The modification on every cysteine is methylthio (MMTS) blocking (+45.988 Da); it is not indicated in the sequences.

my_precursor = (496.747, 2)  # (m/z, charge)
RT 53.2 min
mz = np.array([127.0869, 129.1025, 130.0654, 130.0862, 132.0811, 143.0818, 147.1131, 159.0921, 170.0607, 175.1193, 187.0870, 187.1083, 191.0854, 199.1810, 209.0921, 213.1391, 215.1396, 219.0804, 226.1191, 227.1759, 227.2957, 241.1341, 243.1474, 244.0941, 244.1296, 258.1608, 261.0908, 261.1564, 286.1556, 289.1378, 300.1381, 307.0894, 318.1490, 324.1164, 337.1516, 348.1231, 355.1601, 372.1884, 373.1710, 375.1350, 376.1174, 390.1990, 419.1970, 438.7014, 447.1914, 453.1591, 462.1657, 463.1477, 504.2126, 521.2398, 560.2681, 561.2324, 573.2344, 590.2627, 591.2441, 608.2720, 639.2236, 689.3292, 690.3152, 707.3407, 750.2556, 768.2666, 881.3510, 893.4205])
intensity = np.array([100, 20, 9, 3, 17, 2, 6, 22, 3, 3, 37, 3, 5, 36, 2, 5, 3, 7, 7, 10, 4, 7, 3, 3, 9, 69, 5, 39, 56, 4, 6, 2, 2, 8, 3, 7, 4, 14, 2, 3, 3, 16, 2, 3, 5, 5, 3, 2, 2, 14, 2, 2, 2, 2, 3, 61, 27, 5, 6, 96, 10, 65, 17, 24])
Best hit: VWVSMENK (high, 99%)
Chemical formula: C44H69N11O13S | Calculated mass: 991.4797 Da | Share of listed intensity explained: 56% | Cleavages seen: 7 of 7 | Species: Arabidopsis thaliana | Observed mass: 991.479 Da | Residues whose order the peaks leave open: none
Peak labels:
147.1131 → y1 +K
261.1564 → y2 +N
390.1990 → y3 +E
521.2398 → y4 +M
608.2720 → y5 +S
707.3407 → y6 +V
893.4205 → y7 +W
286.1556 → b2 +VW
129.1025 → y1-H2O
130.0862 → y1-NH3
243.1474 → y2-H2O
244.1296 → y2-NH3
372.1884 → y3-H2O
373.1710 → y3-NH3
504.2126 → y4-NH3
590.2627 → y5-H2O
591.2441 → y5-NH3
689.3292 → y6-H2O
690.3152 → y6-NH3
438.7014 → y7-NH3^2+
258.1608 → a2
187.1083 → int(VS)
191.0854 → int(SM-CO)
219.0804 → int(SM)
244.0941 → int(EN)
261.0908 → int(ME)
300.1381 → int(VSM-H2O)
318.1490 → int(VSM)
348.1231 → int(SME)
375.1350 → int(MEN)
447.1914 → int(VSME)
462.1657 → int(SMEN)
159.0921 → Imm-W

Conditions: Material from Arabidopsis thaliana was analysed. Experimental condition: strain: Col-0; material: seedlings, 7-day-old; extract: streptavidin pull-down of biotinylated proteins, on-bead trypsin digest. The sample was digested using trypsin. Fragmentation by HCD; spectra measured on Orbitrap Exploris 480.